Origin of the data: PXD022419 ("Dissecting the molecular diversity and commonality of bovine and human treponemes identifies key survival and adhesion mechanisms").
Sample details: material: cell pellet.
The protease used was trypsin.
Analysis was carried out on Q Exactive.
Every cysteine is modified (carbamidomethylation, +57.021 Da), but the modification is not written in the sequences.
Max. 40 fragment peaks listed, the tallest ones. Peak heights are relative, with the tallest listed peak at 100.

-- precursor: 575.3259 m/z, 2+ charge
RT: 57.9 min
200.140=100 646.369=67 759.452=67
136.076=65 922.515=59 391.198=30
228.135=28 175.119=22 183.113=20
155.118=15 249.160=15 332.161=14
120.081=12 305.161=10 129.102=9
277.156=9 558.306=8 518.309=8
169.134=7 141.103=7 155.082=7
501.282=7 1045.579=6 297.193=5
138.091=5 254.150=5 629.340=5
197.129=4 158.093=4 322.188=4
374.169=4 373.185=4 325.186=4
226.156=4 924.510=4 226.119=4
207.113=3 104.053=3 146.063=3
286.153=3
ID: NLYLAGPVFR [99%]
Chemical formula: C55H84N14O13
Error: +2.6 ppm
Share of listed intensity explained: 85%
Bond coverage: 6 of 9
Precursor neutral mass: 1148.637 Da
Residues the ladder does not order: N1-L2, A5-G6, P7-V8
Ion assignments: 120.081 Imm-F; 136.076 Imm-Y; 155.082 int. GP; 158.093 y1-17; 169.134 int. PV-28; 175.119 y1; 197.129 int. PV; 200.140 a2; 226.119 int. AGP; 228.135 b2; 249.160 int. LY-28; 254.150 int. GPV; 277.156 int. LY; 305.161 y2-17; 322.188 y2; 325.186 int. AGPV; 373.185 b3-18; 374.169 b3-17; 391.198 b3; 501.282 y4-17; 518.309 y4; 558.306 y5-17; 629.340 y6-17; 646.369 y6; 759.452 y7; 922.515 y8